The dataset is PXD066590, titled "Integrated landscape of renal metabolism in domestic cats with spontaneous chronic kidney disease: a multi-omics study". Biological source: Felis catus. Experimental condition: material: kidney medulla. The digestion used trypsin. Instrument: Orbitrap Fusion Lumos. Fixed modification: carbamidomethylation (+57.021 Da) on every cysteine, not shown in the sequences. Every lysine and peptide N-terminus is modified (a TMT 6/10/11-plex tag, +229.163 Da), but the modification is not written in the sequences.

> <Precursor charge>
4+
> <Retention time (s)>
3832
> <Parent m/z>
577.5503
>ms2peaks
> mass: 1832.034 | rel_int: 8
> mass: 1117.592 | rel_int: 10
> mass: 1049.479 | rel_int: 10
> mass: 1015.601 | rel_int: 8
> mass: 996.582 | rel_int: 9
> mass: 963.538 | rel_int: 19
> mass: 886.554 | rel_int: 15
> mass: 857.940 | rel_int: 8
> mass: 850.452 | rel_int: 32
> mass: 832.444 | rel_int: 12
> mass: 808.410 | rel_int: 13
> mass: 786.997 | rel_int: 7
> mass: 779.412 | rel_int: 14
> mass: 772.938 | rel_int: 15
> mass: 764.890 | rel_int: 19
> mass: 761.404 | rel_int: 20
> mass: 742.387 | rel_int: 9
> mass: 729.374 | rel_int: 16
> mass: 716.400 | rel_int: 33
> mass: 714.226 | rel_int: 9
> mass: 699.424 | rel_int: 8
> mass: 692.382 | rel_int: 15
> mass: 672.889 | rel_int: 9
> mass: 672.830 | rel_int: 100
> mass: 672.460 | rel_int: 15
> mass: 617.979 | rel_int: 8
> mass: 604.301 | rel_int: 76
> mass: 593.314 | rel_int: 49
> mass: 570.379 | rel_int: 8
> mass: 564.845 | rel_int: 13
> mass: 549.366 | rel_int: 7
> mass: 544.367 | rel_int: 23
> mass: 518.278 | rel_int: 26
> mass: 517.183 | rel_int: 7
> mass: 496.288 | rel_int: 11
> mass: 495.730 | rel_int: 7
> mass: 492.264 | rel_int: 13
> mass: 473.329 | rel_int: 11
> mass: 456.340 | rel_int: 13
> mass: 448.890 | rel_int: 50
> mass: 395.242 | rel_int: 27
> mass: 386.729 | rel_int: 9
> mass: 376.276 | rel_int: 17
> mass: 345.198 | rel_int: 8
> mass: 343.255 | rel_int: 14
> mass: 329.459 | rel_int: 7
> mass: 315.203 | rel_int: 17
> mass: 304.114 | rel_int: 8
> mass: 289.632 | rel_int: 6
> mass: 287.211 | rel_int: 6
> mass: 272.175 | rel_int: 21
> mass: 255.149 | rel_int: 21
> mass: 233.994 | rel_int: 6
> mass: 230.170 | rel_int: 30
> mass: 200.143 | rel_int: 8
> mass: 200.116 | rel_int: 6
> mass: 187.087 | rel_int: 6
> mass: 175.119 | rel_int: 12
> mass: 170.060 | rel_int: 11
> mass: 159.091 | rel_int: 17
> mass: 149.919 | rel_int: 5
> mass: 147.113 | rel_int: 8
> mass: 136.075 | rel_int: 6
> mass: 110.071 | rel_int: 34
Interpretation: DFTVSALHGDMDQKER (confidence 0.99)
Mods: only the fixed ones | Chemical formula: C93[13C]8H161N25[15N]2O32S | Calculated monoisotopic mass: 2306.1731 Da | Mass error: -0.4 ppm | Bonds covered: 11 of 15 | Precursor neutral mass: 2306.172 Da
Labelled peaks: 175.119 is y1+ | 395.242 is y4++ | 518.278 is y6++ | 604.301 is y8++ | 672.830 is y9++ | 448.890 is y9+++ | 729.374 is y10++ | 764.890 is y11++ | 808.410 is y12++ | 857.940 is y13++ | 345.198 is b1+ | 492.264 is b2+ | 593.314 is b3+ | 692.382 is b4+ | 779.412 is b5+ | 850.452 is b6+ | 963.538 is b7+ | 386.729 is y4-NH3++ | 761.404 is b5-H2O+ | 832.444 is b6-H2O+ | 110.071 is immonium H | 230.170 is intact tag